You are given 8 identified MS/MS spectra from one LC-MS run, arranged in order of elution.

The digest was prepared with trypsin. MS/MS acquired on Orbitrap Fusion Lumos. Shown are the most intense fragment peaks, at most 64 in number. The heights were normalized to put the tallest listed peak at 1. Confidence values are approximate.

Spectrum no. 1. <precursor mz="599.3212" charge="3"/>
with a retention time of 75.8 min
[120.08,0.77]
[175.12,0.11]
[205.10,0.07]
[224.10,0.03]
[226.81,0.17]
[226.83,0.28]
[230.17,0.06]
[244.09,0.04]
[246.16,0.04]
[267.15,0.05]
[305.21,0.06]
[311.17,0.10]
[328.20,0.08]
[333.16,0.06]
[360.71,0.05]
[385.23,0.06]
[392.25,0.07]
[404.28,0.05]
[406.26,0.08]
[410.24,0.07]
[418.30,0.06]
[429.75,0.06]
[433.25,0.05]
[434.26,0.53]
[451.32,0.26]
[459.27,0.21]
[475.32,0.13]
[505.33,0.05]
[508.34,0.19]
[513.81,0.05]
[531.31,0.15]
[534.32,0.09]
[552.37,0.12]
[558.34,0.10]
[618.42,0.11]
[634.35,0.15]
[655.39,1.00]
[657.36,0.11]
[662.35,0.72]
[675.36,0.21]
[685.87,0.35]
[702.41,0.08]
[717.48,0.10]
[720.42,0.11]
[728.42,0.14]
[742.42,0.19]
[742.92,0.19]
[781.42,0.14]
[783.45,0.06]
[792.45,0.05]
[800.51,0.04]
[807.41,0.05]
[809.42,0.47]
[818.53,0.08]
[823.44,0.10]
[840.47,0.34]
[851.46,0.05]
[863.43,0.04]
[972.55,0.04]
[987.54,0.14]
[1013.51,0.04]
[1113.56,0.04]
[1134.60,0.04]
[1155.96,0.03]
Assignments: 175.12 -> y1, 246.16 -> y2, 459.27 -> y4, 558.34 -> y5, 655.39 -> y6, 328.20 -> y6^2, 783.45 -> y7, 840.47 -> y8, 987.54 -> y9, 1134.60 -> y10, 434.26 -> b1, 531.31 -> b2, 662.35 -> b3, 809.42 -> b4, 1013.51 -> b6, 823.44 -> y8-17, 406.26 -> a1, 634.35 -> a3, 781.42 -> a4, 205.10 -> int(FG), 311.17 -> int(PVN), 333.16 -> int(FGQ), 410.24 -> int(PVNV), 120.08 -> imm(F), 305.21 -> whole tag
ID: [TMTpro]-EPMFFGQPVNVAR (99%)
Mods: a TMTpro tag on the N-terminus
Backbone bonds with an ion: 11 of 12

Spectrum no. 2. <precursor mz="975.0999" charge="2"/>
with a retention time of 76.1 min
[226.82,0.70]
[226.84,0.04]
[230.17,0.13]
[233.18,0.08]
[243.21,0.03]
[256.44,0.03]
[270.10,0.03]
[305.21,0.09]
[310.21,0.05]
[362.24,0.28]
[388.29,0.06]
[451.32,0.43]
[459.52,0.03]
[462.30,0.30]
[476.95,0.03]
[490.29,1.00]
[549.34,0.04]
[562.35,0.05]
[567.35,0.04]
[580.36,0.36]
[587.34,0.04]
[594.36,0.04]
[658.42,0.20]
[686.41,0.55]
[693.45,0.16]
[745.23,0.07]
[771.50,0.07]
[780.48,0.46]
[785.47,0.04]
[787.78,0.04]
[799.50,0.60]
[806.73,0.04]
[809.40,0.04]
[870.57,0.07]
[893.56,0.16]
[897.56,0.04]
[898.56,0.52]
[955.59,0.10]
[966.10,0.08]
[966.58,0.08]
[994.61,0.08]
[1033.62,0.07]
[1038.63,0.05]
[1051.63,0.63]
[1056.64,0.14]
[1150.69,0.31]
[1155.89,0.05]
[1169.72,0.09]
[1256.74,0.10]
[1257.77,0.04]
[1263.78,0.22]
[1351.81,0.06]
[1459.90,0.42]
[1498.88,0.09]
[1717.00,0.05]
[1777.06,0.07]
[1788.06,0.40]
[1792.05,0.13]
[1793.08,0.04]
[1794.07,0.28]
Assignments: 451.32 -> y1, 580.36 -> y2, 693.45 -> y3, 780.48 -> y4, 893.56 -> y5, 994.61 -> y6, 1051.63 -> y7, 1150.69 -> y8, 1263.78 -> y9, 1459.90 -> y11, 362.24 -> b1, 490.29 -> b2, 587.34 -> b3, 686.41 -> b4, 799.50 -> b5, 898.56 -> b6, 955.59 -> b7, 1056.64 -> b8, 1169.72 -> b9, 1256.74 -> b10, 1498.88 -> b12, 562.35 -> y2-18, 1033.62 -> y7-18, 1038.63 -> b8-18, 1351.81 -> b11-18, 462.30 -> a2, 658.42 -> a4, 771.50 -> a5, 870.57 -> a6, 966.10 -> parent-18^2, 966.58 -> parent-17^2, 310.21 -> int(PVL), 567.35 -> int(PVLVGT), 305.21 -> whole tag
ID: [TMTpro]-GQPVLVGTISIEK[TMTpro] (99%)
Mods: a TMTpro tag on the N-terminus and a TMTpro tag on K13
Backbone bonds with an ion: 12 of 12

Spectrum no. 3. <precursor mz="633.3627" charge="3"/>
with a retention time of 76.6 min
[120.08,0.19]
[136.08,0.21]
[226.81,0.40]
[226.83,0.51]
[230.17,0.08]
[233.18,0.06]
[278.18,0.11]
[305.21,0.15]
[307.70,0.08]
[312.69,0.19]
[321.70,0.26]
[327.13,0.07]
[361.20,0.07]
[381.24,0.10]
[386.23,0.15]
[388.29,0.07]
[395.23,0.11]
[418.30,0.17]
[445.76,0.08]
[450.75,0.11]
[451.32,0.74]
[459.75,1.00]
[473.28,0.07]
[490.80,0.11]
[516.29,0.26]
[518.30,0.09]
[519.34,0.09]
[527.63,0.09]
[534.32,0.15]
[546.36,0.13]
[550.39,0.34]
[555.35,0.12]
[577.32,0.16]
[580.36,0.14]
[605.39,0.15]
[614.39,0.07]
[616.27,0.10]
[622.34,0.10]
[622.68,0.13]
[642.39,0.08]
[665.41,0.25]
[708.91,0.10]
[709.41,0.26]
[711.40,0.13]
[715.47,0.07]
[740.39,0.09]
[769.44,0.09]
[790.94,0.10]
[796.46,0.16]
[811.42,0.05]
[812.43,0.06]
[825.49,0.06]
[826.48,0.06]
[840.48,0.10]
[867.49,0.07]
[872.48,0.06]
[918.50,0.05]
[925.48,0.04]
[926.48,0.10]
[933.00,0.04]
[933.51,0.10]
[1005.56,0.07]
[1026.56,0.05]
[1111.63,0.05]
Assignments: 451.32 -> y1, 550.39 -> y2, 665.41 -> y3, 796.46 -> y4, 867.49 -> y5, 418.30 -> b1, 555.35 -> b2, 278.18 -> b2^2, 642.39 -> b3, 321.70 -> b3^2, 395.23 -> b4^2, 918.50 -> b5, 459.75 -> b5^2, 516.29 -> b6^2, 312.69 -> b3-18^2, 386.23 -> b4-18^2, 450.75 -> b5-18^2, 614.39 -> a3, 120.08 -> imm(F), 305.21 -> whole tag
ID: [TMTpro]-LHSFELAMDVK[TMTpro] (99%)
Mods: a TMTpro tag on the N-terminus and a TMTpro tag on K11
Backbone bonds with an ion: 10 of 10
Probable second peptide in the scan: [TMTpro]-SAGGYANFLMEK[TMTpro]/3 at m/z 632.68, with 577.32 -> b4, 580.36 -> y2, 711.40 -> y3, 740.39 -> b5, 811.42 -> b6

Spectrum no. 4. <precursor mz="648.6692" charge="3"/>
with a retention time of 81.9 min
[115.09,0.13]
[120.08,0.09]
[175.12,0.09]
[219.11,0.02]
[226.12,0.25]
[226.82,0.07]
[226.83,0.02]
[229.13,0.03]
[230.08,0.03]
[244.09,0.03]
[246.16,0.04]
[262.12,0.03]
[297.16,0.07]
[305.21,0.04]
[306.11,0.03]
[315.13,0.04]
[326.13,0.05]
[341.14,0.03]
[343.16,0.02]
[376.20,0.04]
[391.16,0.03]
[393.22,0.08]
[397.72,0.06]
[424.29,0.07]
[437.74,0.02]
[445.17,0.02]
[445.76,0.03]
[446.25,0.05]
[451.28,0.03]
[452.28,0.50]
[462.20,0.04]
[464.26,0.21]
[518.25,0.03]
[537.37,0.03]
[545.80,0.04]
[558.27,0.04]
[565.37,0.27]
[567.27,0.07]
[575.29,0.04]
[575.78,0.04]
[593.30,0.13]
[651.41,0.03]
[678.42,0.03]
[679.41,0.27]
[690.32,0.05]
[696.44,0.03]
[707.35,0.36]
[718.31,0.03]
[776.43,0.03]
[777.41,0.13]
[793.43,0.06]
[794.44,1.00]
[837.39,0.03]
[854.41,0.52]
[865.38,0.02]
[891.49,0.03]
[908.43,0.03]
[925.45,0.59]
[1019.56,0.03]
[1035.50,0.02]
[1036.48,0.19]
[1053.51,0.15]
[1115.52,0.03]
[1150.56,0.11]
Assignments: 175.12 -> y1, 246.16 -> y2, 393.22 -> y3, 464.26 -> y4, 593.30 -> y5, 297.16 -> y5^2, 707.35 -> y6, 854.41 -> y7, 925.45 -> y8, 1053.51 -> y9, 1150.56 -> y10, 575.78 -> y10^2, 690.32 -> y12^2, 452.28 -> b1, 565.37 -> b2, 679.41 -> b3, 794.44 -> b4, 891.49 -> b5, 1019.56 -> b6, 229.13 -> y2-17, 376.20 -> y3-17, 446.25 -> y4-18, 575.29 -> y5-18, 837.39 -> y7-17, 908.43 -> y8-17, 1035.50 -> y9-18, 1036.48 -> y9-17, 518.25 -> y9-18^2, 567.27 -> y10-17^2, 776.43 -> b4-18, 777.41 -> b4-17, 424.29 -> a1, 537.37 -> a2, 651.41 -> a3, 219.11 -> int(AF), 226.12 -> int(PQ), 230.08 -> int(ND), 244.09 -> int(NE), 262.12 -> int(FN), 315.13 -> int(NEA), 341.14 -> int(DPQ), 343.16 -> int(LND), 391.16 -> int(FNE), 462.20 -> int(AFNE), 558.27 -> int(PQAFN), 120.08 -> imm(F), 305.21 -> whole tag
ID: [TMTpro]-FLNDPQAFNEAFAR (99%)
Mods: a TMTpro tag on the N-terminus
Backbone bonds with an ion: 13 of 13

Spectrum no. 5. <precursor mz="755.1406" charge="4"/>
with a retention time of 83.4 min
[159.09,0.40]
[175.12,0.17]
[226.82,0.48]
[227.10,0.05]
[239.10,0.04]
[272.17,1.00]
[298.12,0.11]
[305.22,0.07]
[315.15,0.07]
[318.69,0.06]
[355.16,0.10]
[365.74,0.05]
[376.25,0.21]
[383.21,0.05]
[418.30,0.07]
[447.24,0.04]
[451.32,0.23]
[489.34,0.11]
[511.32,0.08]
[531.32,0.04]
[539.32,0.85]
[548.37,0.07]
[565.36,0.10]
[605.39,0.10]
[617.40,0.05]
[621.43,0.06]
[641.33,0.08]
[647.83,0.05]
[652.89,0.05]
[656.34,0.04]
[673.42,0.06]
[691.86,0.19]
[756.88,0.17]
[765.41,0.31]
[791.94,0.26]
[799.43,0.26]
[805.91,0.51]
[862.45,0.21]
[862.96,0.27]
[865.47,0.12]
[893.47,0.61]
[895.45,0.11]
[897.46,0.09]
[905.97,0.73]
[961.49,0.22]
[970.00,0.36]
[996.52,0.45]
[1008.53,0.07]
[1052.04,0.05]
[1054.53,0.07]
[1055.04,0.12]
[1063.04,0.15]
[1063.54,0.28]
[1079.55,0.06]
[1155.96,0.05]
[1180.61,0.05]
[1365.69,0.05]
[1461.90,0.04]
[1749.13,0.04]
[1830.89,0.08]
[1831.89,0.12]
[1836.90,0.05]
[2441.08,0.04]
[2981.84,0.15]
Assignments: 175.12 -> y1, 799.43 -> y6, 656.34 -> y10^2, 691.86 -> y11^2, 805.91 -> y13^2, 862.45 -> y14^2, 905.97 -> y15^2, 970.00 -> y16^2, 1063.04 -> y17^2, 376.25 -> b1, 539.32 -> b2, 765.41 -> b4, 893.47 -> b5, 1079.55 -> b6, 1365.69 -> b20^2, 1180.61 -> y9-17, 647.83 -> y10-17^2, 897.46 -> y15-17^2, 961.49 -> y16-17^2, 1054.53 -> y17-17^2, 511.32 -> a2, 865.47 -> a5, 227.10 -> int(PE), 315.15 -> int(QW), 355.16 -> int(PEQ), 159.09 -> imm(W), 305.22 -> whole tag, 862.96 -> y14^2 isotope, 1055.04 -> y17-17^2 isotope, 1063.54 -> y17^2 isotope
ID: [TMTpro]-AYPEQWQSIVEANNQRPPMWLR (99%)
Mods: a TMTpro tag on the N-terminus
Backbone bonds with an ion: 13 of 21

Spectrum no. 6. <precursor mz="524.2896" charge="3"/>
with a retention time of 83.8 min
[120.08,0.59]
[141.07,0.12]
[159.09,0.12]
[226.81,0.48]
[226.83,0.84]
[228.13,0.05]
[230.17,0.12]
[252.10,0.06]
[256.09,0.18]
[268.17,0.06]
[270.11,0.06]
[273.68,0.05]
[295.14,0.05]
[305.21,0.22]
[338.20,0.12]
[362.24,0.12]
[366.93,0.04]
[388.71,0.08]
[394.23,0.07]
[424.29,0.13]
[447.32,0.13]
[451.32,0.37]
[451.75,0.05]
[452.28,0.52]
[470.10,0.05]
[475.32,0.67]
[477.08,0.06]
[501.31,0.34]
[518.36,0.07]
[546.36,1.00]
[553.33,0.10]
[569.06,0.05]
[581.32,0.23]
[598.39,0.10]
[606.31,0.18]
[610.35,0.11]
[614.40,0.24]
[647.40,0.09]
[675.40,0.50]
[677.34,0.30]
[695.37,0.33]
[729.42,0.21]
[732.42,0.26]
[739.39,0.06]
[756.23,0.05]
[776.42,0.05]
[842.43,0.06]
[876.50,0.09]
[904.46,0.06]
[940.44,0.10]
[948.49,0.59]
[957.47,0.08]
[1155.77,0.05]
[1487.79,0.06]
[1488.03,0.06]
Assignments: 501.31 -> y4, 614.40 -> y5, 729.42 -> y6, 876.50 -> y7, 452.28 -> b1, 581.32 -> b2, 695.37 -> b3, 842.43 -> b4, 957.47 -> b5, 940.44 -> b5-17, 424.29 -> a1, 553.33 -> a2, 120.08 -> imm(F), 305.21 -> whole tag
ID: [TMTpro]-FENFDINVLR (99%)
Mods: a TMTpro tag on the N-terminus
Backbone bonds with an ion: 6 of 9

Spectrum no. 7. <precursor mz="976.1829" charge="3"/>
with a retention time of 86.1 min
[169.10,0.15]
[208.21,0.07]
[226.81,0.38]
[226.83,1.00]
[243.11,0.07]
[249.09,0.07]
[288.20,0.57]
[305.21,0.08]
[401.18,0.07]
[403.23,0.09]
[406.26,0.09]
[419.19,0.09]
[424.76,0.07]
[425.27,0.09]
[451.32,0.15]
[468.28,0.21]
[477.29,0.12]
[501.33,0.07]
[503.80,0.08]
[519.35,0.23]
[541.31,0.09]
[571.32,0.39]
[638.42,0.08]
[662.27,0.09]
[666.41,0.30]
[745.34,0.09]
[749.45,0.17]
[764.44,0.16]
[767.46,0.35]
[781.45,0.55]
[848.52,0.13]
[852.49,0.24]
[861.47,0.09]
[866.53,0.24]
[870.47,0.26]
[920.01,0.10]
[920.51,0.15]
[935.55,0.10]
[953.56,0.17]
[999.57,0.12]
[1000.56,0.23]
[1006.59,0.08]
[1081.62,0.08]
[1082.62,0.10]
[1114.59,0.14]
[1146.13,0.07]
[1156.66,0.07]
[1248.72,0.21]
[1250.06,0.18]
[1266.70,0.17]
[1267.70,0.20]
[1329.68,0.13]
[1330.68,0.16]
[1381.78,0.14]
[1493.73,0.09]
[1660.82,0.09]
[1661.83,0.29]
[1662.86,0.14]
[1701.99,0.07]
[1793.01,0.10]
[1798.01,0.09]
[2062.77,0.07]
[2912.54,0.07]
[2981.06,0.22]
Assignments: 288.20 -> y2, 403.23 -> y3, 571.32 -> y5, 781.45 -> y7, 852.49 -> y8, 999.57 -> y9, 1114.59 -> y10, 1329.68 -> y12, 1660.82 -> y15, 406.26 -> b1, 519.35 -> b2, 666.41 -> b3, 767.46 -> b4, 866.53 -> b5, 953.56 -> b6, 1081.62 -> b8, 1266.70 -> b10, 764.44 -> y7-17, 501.33 -> b2-18, 749.45 -> b4-18, 848.52 -> b5-18, 935.55 -> b6-18, 1006.59 -> b7-18, 638.42 -> a3, 169.10 -> int(PA), 243.11 -> int(GGQ), 419.19 -> int(PAYS), 662.27 -> int(PAYSQD), 305.21 -> whole tag, 1082.62 -> b8 isotope, 1267.70 -> b10 isotope, 1330.68 -> y12 isotope
ID: [TMTpro]-TLFTVSAGGQPAYSQDFAPLPADIR (99%)
Mods: a TMTpro tag on the N-terminus
Backbone bonds with an ion: 16 of 24

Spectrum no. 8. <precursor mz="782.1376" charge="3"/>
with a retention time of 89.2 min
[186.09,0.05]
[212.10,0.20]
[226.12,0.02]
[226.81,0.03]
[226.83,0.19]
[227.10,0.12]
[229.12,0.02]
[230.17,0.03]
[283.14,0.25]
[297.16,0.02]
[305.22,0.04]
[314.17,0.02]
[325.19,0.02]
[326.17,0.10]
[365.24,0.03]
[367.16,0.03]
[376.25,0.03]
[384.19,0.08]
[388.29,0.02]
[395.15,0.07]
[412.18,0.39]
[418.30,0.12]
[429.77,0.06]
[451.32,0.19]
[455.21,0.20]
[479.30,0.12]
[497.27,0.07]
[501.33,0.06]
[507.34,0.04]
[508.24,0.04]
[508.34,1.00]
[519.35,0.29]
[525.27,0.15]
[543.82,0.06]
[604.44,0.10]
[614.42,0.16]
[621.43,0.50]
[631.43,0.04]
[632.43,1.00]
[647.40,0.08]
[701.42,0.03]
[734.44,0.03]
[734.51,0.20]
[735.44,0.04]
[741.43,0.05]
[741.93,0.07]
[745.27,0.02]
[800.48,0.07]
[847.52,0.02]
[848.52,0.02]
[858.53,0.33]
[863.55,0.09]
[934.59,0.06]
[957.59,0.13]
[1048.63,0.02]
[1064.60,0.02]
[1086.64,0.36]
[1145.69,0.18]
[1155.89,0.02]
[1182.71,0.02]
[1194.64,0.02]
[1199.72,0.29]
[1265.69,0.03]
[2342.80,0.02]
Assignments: 451.32 -> y1, 508.34 -> y2, 621.43 -> y3, 734.51 -> y4, 863.55 -> y5, 934.59 -> y6, 1048.63 -> y7, 1145.69 -> y8, 418.30 -> b1, 519.35 -> b2, 632.43 -> b3, 858.53 -> b5, 957.59 -> b6, 1086.64 -> b7, 1199.72 -> b8, 735.44 -> y11-17^2, 501.33 -> b2-18, 614.42 -> b3-18, 604.44 -> a3, 186.09 -> int(NA), 212.10 -> int(PN), 227.10 -> int(PE), 229.12 -> int(EV), 283.14 -> int(PNA), 314.17 -> int(AEL), 325.19 -> int(LPN), 326.17 -> int(PEV), 412.18 -> int(PNAE), 455.21 -> int(PEVE), 525.27 -> int(PNAEL), 305.22 -> whole tag
ID: [TMTpro]-LTIPEVELPNAELLGK[TMTpro] (99%)
Mods: a TMTpro tag on the N-terminus and a TMTpro tag on K16
Backbone bonds with an ion: 14 of 15